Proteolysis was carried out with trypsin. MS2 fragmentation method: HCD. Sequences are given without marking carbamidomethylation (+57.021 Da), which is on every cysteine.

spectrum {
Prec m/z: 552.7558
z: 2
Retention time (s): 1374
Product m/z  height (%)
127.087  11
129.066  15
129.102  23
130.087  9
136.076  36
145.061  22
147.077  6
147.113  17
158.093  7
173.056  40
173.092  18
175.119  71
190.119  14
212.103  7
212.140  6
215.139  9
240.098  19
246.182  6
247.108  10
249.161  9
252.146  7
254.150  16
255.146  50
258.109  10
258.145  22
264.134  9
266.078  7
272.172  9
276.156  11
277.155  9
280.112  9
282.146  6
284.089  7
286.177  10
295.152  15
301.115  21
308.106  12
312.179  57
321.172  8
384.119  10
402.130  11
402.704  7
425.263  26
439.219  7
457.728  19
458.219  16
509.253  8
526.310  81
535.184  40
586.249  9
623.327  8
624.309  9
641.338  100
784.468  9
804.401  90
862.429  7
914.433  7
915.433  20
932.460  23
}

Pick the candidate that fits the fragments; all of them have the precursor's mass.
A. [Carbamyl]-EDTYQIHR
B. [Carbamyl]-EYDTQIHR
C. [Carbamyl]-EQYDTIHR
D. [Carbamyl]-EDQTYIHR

C: [Carbamyl]-EQYDTIHR.

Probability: 0.99
Explained peaks: 641.338 y_5 | 804.401 y_6 | 526.310 y_4 | 175.119 y_1 | 312.179 y_2 | 255.146 y_4-NH3^2 | 173.056 b_1 | 136.076 Imm-Y | 425.263 y_3 | 932.460 y_7 | 145.061 a_1 | 301.115 b_2 | 915.433 y_7-NH3 | 457.728 y_7-H2O^2 | 458.219 y_7-NH3^2 | 295.152 y_2-NH3 | 215.139 int. TI | 624.309 y_5-NH3 | 321.172 y_5^2 | 623.327 y_5-H2O | 284.089 b_2-NH3 | 158.093 y_1-NH3 | 402.704 y_6^2